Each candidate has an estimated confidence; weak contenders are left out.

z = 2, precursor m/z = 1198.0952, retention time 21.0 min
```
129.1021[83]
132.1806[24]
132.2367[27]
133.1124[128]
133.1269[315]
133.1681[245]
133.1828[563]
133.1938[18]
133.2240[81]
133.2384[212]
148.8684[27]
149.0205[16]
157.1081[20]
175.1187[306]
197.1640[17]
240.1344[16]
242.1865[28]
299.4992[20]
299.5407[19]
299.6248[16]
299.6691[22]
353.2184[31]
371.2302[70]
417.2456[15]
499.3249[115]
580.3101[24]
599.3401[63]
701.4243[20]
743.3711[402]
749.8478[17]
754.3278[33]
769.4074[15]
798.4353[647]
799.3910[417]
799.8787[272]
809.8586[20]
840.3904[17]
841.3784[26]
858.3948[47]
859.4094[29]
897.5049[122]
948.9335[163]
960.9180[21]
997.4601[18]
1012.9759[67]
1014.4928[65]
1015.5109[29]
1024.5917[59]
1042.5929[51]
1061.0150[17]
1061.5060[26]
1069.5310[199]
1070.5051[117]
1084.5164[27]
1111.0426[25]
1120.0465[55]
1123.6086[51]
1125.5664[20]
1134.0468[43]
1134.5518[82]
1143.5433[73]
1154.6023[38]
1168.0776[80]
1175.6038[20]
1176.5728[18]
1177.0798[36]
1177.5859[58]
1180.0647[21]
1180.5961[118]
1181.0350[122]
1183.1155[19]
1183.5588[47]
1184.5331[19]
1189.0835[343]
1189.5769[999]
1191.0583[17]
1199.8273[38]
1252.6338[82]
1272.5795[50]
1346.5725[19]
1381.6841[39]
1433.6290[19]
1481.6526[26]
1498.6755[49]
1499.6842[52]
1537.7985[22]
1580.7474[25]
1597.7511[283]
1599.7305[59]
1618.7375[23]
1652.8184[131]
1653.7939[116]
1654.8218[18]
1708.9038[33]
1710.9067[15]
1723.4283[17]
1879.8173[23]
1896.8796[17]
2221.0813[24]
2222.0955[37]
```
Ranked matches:
1. KEIKPSDVPEEERDYYLER: 0.99
Mods: none
Formula: C105H163N27O37
Theoretical neutral mass: 2394.1703 Da
Precursor mass error: +2.3 ppm
Protein's organism: Akkermansia muciniphila
Precursor neutral mass: 2394.176 Da
Order taken from the database: P5-D7, P9-E10, L17-E18
Marked peaks: 1189.58 p-NH3^2, 798.44 b7, 799.39 y12^2, 743.37 y5, 1189.08 p-H2O^2, 175.12 y1, 1597.75 y12, 1069.53 y17^2, 948.93 y15^2, 1652.82 b14, 897.50 b8, 499.32 b4, 1134.55 y18^2+i, 1252.63 b11, 1143.54 y8, 371.23 b3, 1012.98 y16^2, 1014.49 y7, 1499.68 y11+i, 1123.61 b10, 1272.58 y9, 1498.68 y11, 858.39 y6, 1134.05 y18^2, 1381.68 b12, 2222.10 b18+i, 353.22 b3-H2O, 242.19 int IK, 1481.65 y11-NH3, 841.38 y6-NH3, 1111.04 b18^2, 1580.75 y12-NH3, 2221.08 b18, 580.31 y4, 1879.82 y15-NH3, 1537.80 b13, 157.11 y1-H2O, 997.46 y7-NH3, 840.39 y6-H2O, 1061.02 y17-NH3^2, 749.85 y11^2, 1896.88 y15, 240.13 b2-H2O, 417.25 y3, 769.41 b13^2

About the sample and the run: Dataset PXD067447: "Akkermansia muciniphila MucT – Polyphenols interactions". This one is from Akkermansia muciniphila ATCC BAA-835. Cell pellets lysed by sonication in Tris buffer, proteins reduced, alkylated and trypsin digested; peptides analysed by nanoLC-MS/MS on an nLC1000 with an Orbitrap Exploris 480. Sample conditions: strain: MucT (ATCC BAA-835); material: cells; medium: basal medium; treatment: vehicle control; time: 21 h. The proteins were cleaved with trypsin. Run on Orbitrap Exploris 480, fragmented with HCD.